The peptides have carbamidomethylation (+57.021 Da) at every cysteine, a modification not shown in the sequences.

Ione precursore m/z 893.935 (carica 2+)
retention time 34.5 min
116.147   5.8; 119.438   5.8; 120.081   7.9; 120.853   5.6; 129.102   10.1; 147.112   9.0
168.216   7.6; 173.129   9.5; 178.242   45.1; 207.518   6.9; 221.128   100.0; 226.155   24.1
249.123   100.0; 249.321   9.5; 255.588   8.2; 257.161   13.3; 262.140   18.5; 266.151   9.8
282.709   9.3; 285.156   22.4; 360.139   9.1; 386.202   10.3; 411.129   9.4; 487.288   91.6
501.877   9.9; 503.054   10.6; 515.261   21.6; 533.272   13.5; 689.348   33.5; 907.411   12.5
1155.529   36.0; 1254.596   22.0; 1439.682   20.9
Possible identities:
#1 TFVGGAVTFW(diox)SDPKDK | very likely
PTMs: dioxidation on W10 | Backbone bonds with an ion: 9 of 15 | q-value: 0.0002 | Precursor neutral mass: 1785.855 Da | Order not fixed by the main ion series: T1-F2, G4-A6, T8-F9, S11-D12, P13-K14
Assignments:
b2: 249.123
a2: 221.128
y4: 487.288
y9: 1155.529
y6: 689.348
int(PK): 226.155
int(VGGA): 285.156
y10: 1254.596
b6-H2O: 515.261
y13: 1439.682
y2: 262.140
b6: 533.272
y7: 907.411
y1-H2O: 129.102
y1: 147.112
immonium F: 120.081

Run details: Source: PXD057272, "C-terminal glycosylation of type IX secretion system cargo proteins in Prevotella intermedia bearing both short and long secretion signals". The sample comes from Prevotella intermedia ATCC 25611 = DSM 20706. Recorded for this sample: strain: ATCC 25611; medium: brain-heart infusion and tryptic soy broth with hemin, vitamin K and cysteine; time: 24 h growth. Proteins were cut into peptides with trypsin. These spectra were measured on Orbitrap Fusion Lumos.